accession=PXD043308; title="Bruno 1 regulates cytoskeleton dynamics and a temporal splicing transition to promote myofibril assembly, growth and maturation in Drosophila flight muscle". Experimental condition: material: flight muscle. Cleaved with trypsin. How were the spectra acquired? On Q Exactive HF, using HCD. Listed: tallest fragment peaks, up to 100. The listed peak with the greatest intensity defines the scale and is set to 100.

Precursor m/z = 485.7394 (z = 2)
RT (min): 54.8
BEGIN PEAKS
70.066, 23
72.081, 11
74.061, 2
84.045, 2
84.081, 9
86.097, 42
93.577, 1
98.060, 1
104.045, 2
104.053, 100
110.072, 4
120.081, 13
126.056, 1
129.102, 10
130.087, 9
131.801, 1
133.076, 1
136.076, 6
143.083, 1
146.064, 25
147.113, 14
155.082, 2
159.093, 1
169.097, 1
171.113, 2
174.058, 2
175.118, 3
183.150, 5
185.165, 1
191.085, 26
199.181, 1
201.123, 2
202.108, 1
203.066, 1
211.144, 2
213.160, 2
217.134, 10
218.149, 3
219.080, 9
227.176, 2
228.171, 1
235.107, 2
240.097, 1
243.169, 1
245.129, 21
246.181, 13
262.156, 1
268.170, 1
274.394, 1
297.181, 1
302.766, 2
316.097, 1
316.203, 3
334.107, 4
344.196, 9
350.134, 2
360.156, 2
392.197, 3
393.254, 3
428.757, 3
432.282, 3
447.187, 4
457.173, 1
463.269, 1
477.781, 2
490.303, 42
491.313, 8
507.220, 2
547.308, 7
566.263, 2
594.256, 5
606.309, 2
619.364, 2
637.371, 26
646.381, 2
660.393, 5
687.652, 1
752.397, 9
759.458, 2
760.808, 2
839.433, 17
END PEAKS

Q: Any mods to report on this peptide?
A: Negative.

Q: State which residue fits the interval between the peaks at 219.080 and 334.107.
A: The gap amounts to 115.027; the matching residue is aspartate (D) at residue mass 115.027.

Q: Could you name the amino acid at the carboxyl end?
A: K, that is, lysine.

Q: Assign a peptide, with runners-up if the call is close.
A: MSDFPFVK
Probability: 0.99

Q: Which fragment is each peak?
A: y1 (147.11) | y2 (246.18) | y3 (393.25) | y4 (490.30) | y5 (637.37) | y6 (752.40) | y7 (839.43) | b2 (219.08) | b3 (334.11) | y1-H2O (129.10) | y1-NH3 (130.09) | y2-H2O (228.17) | b3-H2O (316.10) | a2 (191.09) | int SD (203.07) | int FP-CO (217.13) | int FP (245.13) | int PFV (344.20) | int SDF (350.13) | int DFP (360.16) | int FPF (392.20) | int SDFP (447.19) | int DFPF (507.22) | immonium P (70.07) | immonium V (72.08) | immonium K-NH3 (84.08) | immonium M (104.05) | immonium F (120.08)

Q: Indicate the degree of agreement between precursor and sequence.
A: Error +1.3 ppm vs. calculated m/z 485.7388.

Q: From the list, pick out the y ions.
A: y1, y2, y3, y4, y5, y6 and y7.

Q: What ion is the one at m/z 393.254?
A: Ion y3 is the peak at m/z 393.254: the last 3 residues (FVK), charge 1+.

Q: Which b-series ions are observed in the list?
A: b2 and b3.